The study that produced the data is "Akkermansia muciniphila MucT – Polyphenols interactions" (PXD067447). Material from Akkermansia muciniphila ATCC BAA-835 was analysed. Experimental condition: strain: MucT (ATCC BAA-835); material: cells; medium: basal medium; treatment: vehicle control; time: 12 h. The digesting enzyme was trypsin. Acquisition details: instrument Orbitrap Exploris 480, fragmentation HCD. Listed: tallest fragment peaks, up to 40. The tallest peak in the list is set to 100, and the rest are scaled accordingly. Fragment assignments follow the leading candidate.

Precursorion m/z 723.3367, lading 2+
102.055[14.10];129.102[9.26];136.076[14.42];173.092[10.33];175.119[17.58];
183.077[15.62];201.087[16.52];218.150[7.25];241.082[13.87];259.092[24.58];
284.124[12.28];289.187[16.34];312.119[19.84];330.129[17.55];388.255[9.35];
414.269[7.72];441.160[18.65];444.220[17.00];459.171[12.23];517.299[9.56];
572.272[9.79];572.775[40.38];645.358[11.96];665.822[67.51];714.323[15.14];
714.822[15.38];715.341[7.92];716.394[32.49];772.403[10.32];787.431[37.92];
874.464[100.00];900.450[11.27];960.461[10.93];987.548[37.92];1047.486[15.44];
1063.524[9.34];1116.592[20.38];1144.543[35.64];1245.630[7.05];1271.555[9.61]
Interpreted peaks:
  175.119 y1
  444.220 y4
  572.272 y5
  772.403 y7
  960.461 y9
  1047.486 y10
  1144.543 y11
  572.775 y11++
  665.822 y13++
  1271.555 b13
  284.124 b3-H2O
  714.822 prec-NH3++
Leading candidate: DSVPSGMSIQPGDR (confidence 99%)
PTMs: none
Chemical formula: C58H96N18O23S
Calculated monoisotopic mass: 1444.6616 Da
Intensity explained: 33%
Bond coverage: 8 of 13
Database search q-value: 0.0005
Organism: Akkermansia muciniphila
Measured neutral mass: 1444.659 Da
Stretches of unproven order: S2-V3, G6-M7, S8-I9, P11-D13
Apparently also in the isolation window: EAEELSAAQEVAAK, 2+, precursor 723.36. Ions: b2 201.087, y2 218.150, y3 289.187, b3 330.129, y4 388.255, b4 459.171, y5 517.299, y6 645.358, y7 716.394, y8 787.431, y9 874.464, y10 987.548, y11 1116.592, y12 1245.630